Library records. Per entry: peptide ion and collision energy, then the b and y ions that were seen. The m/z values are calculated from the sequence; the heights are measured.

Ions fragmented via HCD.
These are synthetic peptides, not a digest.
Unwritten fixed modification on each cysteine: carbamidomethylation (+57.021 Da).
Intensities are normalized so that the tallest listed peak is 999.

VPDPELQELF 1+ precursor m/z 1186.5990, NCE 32
1) <peak mz="312.155" i="264"/> (b3)
2) <peak mz="538.251" i="846"/> (b5)
3) <peak mz="651.335" i="630"/> (b6)
4) <peak mz="779.393" i="772"/> (b7)
5) <peak mz="875.451" i="298"/> (y7)
6) <peak mz="908.436" i="999"/> (b8)
7) <peak mz="1021.520" i="422"/> (b9)

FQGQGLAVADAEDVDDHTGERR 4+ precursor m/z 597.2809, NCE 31
1) <peak mz="175.119" i="108"/> (y1)
2) <peak mz="276.134" i="92"/> (b2)
3) <peak mz="331.220" i="66"/> (y2)
4) <peak mz="378.199" i="268"/> (y6 2+)
5) <peak mz="435.712" i="184"/> (y7 2+)
6) <peak mz="493.226" i="65"/> (y8 2+)
7) <peak mz="518.236" i="158"/> (b5)
8) <peak mz="542.760" i="274"/> (y9 2+)
9) <peak mz="562.256" i="44"/> (y15 3+)
10) <peak mz="600.274" i="270"/> (y10 2+)
11) <peak mz="631.320" i="431"/> (b6)
12) <peak mz="664.795" i="292"/> (y11 2+)
13) <peak mz="700.313" i="474"/> (y12 2+)
14) <peak mz="702.357" i="378"/> (b7)
15) <peak mz="755.391" i="207"/> (y6)
16) <peak mz="757.827" i="764"/> (y13 2+)
17) <peak mz="793.346" i="999"/> (y14 2+)
18) <peak mz="801.425" i="79"/> (b8)
19) <peak mz="842.880" i="202"/> (y15 2+)
20) <peak mz="878.398" i="190"/> (y16 2+)

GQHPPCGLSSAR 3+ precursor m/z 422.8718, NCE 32
1) <peak mz="175.119" i="254"/> (y1)
2) <peak mz="186.087" i="60"/> (b2)
3) <peak mz="210.614" i="13"/> (y4 2+)
4) <peak mz="246.156" i="76"/> (y2)
5) <peak mz="259.130" i="31"/> (b5 2+)
6) <peak mz="323.146" i="88"/> (b3)
7) <peak mz="333.188" i="184"/> (y3)
8) <peak mz="420.220" i="999"/> (y4)
9) <peak mz="424.208" i="26"/> (y8 2+)
10) <peak mz="472.735" i="102"/> (y9 2+)
11) <peak mz="511.230" i="18"/> (b10 2+)
12) <peak mz="517.252" i="27"/> (b5)
13) <peak mz="533.304" i="107"/> (y5)
14) <peak mz="590.326" i="350"/> (y6)
15) <peak mz="734.304" i="209"/> (b7)
16) <peak mz="750.356" i="80"/> (y7)
17) <peak mz="847.388" i="29"/> (b8)
18) <peak mz="847.409" i="29"/> (y8)

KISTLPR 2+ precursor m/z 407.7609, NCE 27
1) <peak mz="175.119" i="26"/> (y1)
2) <peak mz="242.186" i="54"/> (b2)
3) <peak mz="272.172" i="44"/> (y2)
4) <peak mz="385.256" i="25"/> (y3)
5) <peak mz="430.266" i="6"/> (b4)
6) <peak mz="486.303" i="67"/> (y4)
7) <peak mz="573.336" i="999"/> (y5)
8) <peak mz="686.420" i="444"/> (y6)

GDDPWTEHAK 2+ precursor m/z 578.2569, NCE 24
1) <peak mz="147.113" i="47"/> (y1)
2) <peak mz="173.056" i="86"/> (b2)
3) <peak mz="218.150" i="46"/> (y2)
4) <peak mz="288.083" i="121"/> (b3)
5) <peak mz="355.209" i="36"/> (y3)
6) <peak mz="385.135" i="41"/> (b4)
7) <peak mz="434.719" i="999"/> (y7 2+)
8) <peak mz="484.251" i="38"/> (y4)
9) <peak mz="492.233" i="311"/> (y8 2+)
10) <peak mz="549.746" i="21"/> (y9 2+)
11) <peak mz="585.299" i="137"/> (y5)
12) <peak mz="771.378" i="112"/> (y6)
13) <peak mz="868.431" i="226"/> (y7)
14) <peak mz="938.364" i="25"/> (b8)
15) <peak mz="983.458" i="46"/> (y8)
16) <peak mz="1009.401" i="18"/> (b9)

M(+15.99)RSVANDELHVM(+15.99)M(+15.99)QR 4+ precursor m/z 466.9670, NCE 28
1) <peak mz="175.119" i="71"/> (y1)
2) <peak mz="245.626" i="30"/> (b4 2+)
3) <peak mz="281.144" i="32"/> (b5 2+)
4) <peak mz="303.178" i="32"/> (y2)
5) <peak mz="304.144" i="16"/> (b2)
6) <peak mz="338.166" i="20"/> (b6 2+)
7) <peak mz="391.176" i="175"/> (b3)
8) <peak mz="417.191" i="312"/> (y6 2+)
9) <peak mz="450.213" i="24"/> (y3)
10) <peak mz="473.733" i="274"/> (y7 2+)
11) <peak mz="490.244" i="999"/> (b4)
12) <peak mz="538.255" i="167"/> (y8 2+)
13) <peak mz="561.281" i="378"/> (b5)
14) <peak mz="595.768" i="418"/> (y9 2+)
15) <peak mz="597.248" i="141"/> (y4)
16) <peak mz="652.790" i="540"/> (y10 2+)
17) <peak mz="675.324" i="68"/> (b6)
18) <peak mz="688.308" i="115"/> (y11 2+)
19) <peak mz="696.317" i="172"/> (y5)
20) <peak mz="708.324" i="35"/> (b12 2+)
21) <peak mz="833.376" i="112"/> (y6)

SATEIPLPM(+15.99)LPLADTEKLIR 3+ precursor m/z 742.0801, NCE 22
1) <peak mz="159.076" i="11"/> (b2)
2) <peak mz="175.119" i="2"/> (y1)
3) <peak mz="260.124" i="17"/> (b3)
4) <peak mz="389.167" i="158"/> (b4)
5) <peak mz="502.251" i="195"/> (b5)
6) <peak mz="578.340" i="3"/> (y10 2+)
7) <peak mz="599.304" i="5"/> (b6)
8) <peak mz="634.882" i="1"/> (y11 2+)
9) <peak mz="712.388" i="9"/> (b7)
10) <peak mz="756.926" i="140"/> (y13 2+)
11) <peak mz="759.472" i="2"/> (y6)
12) <peak mz="813.468" i="12"/> (y14 2+)
13) <peak mz="861.995" i="999"/> (y15 2+)
14) <peak mz="874.499" i="2"/> (y7)
15) <peak mz="918.537" i="48"/> (y16 2+)
16) <peak mz="983.058" i="15"/> (y17 2+)
17) <peak mz="1033.582" i="11"/> (y18 2+)
18) <peak mz="1155.673" i="10"/> (y10)

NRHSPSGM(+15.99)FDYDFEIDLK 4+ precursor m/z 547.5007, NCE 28
1) <peak mz="147.113" i="152"/> (y1)
2) <peak mz="244.658" i="15"/> (y4 2+)
3) <peak mz="260.197" i="247"/> (y2)
4) <peak mz="271.151" i="40"/> (b2)
5) <peak mz="295.133" i="14"/> (b8 3+)
6) <peak mz="368.678" i="109"/> (b7 2+)
7) <peak mz="375.224" i="157"/> (y3)
8) <peak mz="382.498" i="79"/> (b10 3+)
9) <peak mz="382.713" i="78"/> (y6 2+)
10) <peak mz="408.210" i="63"/> (b3)
11) <peak mz="442.196" i="510"/> (b8 2+)
12) <peak mz="488.308" i="342"/> (y4)
13) <peak mz="495.242" i="142"/> (b4)
14) <peak mz="515.730" i="222"/> (b9 2+)
15) <peak mz="573.243" i="999"/> (b10 2+)
16) <peak mz="617.350" i="360"/> (y5)
17) <peak mz="654.775" i="153"/> (b11 2+)
18) <peak mz="712.288" i="570"/> (b12 2+)
19) <peak mz="764.419" i="542"/> (y6)
20) <peak mz="785.823" i="105"/> (b13 2+)
21) <peak mz="850.344" i="41"/> (b14 2+)
22) <peak mz="879.446" i="285"/> (y7)
23) <peak mz="883.384" i="30"/> (b8)
24) <peak mz="1042.509" i="114"/> (y8)

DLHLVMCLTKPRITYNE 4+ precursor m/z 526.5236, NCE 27
1) <peak mz="148.060" i="999"/> (y1)
2) <peak mz="229.118" i="80"/> (b2)
3) <peak mz="240.134" i="27"/> (b4 2+)
4) <peak mz="355.189" i="28"/> (b6 2+)
5) <peak mz="366.177" i="104"/> (b3)
6) <peak mz="435.204" i="44"/> (b7 2+)
7) <peak mz="479.261" i="127"/> (b4)
8) <peak mz="488.932" i="24"/> (b12 3+)
9) <peak mz="510.777" i="41"/> (y8 2+)
10) <peak mz="560.309" i="181"/> (b14 3+)
11) <peak mz="561.301" i="37"/> (y9 2+)
12) <peak mz="578.330" i="356"/> (b5)
13) <peak mz="614.664" i="224"/> (b15 3+)
14) <peak mz="652.678" i="673"/> (b16 3+)
15) <peak mz="697.858" i="36"/> (y11 2+)
16) <peak mz="709.370" i="116"/> (b6)
17) <peak mz="869.401" i="29"/> (b7)
18) <peak mz="921.492" i="33"/> (b15 2+)
19) <peak mz="982.485" i="24"/> (b8)

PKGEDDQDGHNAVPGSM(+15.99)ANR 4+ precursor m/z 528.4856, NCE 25
1) <peak mz="175.119" i="9"/> (y1)
2) <peak mz="226.155" i="30"/> (b2)
3) <peak mz="254.121" i="38"/> (y4 2+)
4) <peak mz="289.162" i="36"/> (y2)
5) <peak mz="297.637" i="72"/> (y5 2+)
6) <peak mz="321.640" i="13"/> (b6 2+)
7) <peak mz="360.199" i="136"/> (y3)
8) <peak mz="374.674" i="999"/> (y7 2+)
9) <peak mz="385.669" i="15"/> (b7 2+)
10) <peak mz="398.499" i="74"/> (b11 3+)
11) <peak mz="422.178" i="390"/> (b12 3+)
12) <peak mz="424.208" i="5"/> (y8 2+)
13) <peak mz="443.183" i="6"/> (b8 2+)
14) <peak mz="455.201" i="18"/> (b13 3+)
15) <peak mz="507.234" i="77"/> (y4)
16) <peak mz="527.246" i="12"/> (b5)
17) <peak mz="540.223" i="19"/> (b10 2+)
18) <peak mz="594.266" i="55"/> (y5)
19) <peak mz="597.245" i="76"/> (b11 2+)
20) <peak mz="632.763" i="934"/> (b12 2+)
21) <peak mz="642.273" i="15"/> (b6)
22) <peak mz="651.288" i="125"/> (y6)
23) <peak mz="682.297" i="944"/> (b13 2+)
24) <peak mz="748.341" i="474"/> (y7)
25) <peak mz="759.334" i="89"/> (b15 2+)
26) <peak mz="802.850" i="30"/> (b16 2+)
27) <peak mz="885.358" i="9"/> (b8)

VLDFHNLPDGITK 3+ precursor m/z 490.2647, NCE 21
1) <peak mz="147.113" i="6"/> (y1)
2) <peak mz="213.160" i="132"/> (b2)
3) <peak mz="248.160" i="14"/> (y2)
4) <peak mz="306.661" i="3"/> (b5 2+)
5) <peak mz="315.676" i="32"/> (y6 2+)
6) <peak mz="328.187" i="12"/> (b3)
7) <peak mz="361.245" i="1"/> (y3)
8) <peak mz="363.682" i="19"/> (b6 2+)
9) <peak mz="372.219" i="1"/> (y7 2+)
10) <peak mz="418.266" i="21"/> (y4)
11) <peak mz="420.224" i="22"/> (b7 2+)
12) <peak mz="468.751" i="1"/> (b8 2+)
13) <peak mz="497.769" i="54"/> (y9 2+)
14) <peak mz="526.264" i="3"/> (b9 2+)
15) <peak mz="533.293" i="12"/> (y5)
16) <peak mz="554.775" i="2"/> (b10 2+)
17) <peak mz="571.304" i="76"/> (y10 2+)
18) <peak mz="612.314" i="8"/> (b5)
19) <peak mz="628.817" i="999"/> (y11 2+)
20) <peak mz="630.346" i="141"/> (y6)
21) <peak mz="661.841" i="1"/> (b12 2+)
22) <peak mz="685.359" i="501"/> (y12 2+)
23) <peak mz="726.357" i="18"/> (b6)
24) <peak mz="743.430" i="13"/> (y7)
25) <peak mz="839.441" i="13"/> (b7)
26) <peak mz="857.473" i="22"/> (y8)
27) <peak mz="994.532" i="2"/> (y9)
28) <peak mz="1108.542" i="1"/> (b10)

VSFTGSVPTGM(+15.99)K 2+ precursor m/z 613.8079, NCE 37
1) <peak mz="147.113" i="39"/> (y1)
2) <peak mz="187.108" i="178"/> (b2)
3) <peak mz="294.148" i="55"/> (y2)
4) <peak mz="351.170" i="111"/> (y3)
5) <peak mz="435.224" i="27"/> (b4)
6) <peak mz="452.217" i="51"/> (y4)
7) <peak mz="492.245" i="9"/> (b5)
8) <peak mz="549.270" i="999"/> (y5)
9) <peak mz="564.274" i="9"/> (y11 2+)
10) <peak mz="579.277" i="10"/> (b6)
11) <peak mz="648.339" i="92"/> (y6)
12) <peak mz="735.371" i="76"/> (y7)
13) <peak mz="792.392" i="285"/> (y8)
14) <peak mz="876.446" i="11"/> (b9)
15) <peak mz="893.440" i="207"/> (y9)
16) <peak mz="1040.508" i="56"/> (y10)
17) <peak mz="1127.540" i="40"/> (y11)